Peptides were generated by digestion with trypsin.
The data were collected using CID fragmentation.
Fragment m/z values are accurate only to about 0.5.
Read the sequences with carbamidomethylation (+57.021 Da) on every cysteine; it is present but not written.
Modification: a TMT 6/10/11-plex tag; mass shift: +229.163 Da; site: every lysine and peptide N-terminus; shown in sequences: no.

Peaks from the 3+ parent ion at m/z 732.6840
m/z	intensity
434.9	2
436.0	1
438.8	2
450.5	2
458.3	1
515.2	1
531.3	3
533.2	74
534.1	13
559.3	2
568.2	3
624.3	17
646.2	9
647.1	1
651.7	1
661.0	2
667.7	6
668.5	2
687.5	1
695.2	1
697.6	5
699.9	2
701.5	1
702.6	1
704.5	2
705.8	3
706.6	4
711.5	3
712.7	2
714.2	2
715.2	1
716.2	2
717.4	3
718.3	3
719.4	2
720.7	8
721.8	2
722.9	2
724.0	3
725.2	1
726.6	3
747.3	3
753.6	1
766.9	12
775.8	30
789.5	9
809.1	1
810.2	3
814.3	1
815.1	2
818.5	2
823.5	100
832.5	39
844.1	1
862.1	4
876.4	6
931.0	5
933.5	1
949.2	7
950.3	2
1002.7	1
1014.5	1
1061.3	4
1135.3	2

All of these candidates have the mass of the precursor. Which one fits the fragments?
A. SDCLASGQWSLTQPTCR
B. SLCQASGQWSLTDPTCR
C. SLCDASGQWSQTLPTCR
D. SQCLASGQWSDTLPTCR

(D)

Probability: 99%
Annotated peaks: 533.2 y4; 646.2 y5; 747.3 y6; 862.1 y7; 949.2 y8; 568.2 y9^2+; 704.5 y12^2+; 718.3 b4; 789.5 b5; 1061.3 b8; 531.3 b8^2+; 624.3 b9^2+; 667.7 b10^2+; 775.8 b12^2+; 832.5 b13^2+; 766.9 b12-H2O^2+; 823.5 b13-H2O^2+; 534.1 y4 isotope; 647.1 y5 isotope; 950.3 y8 isotope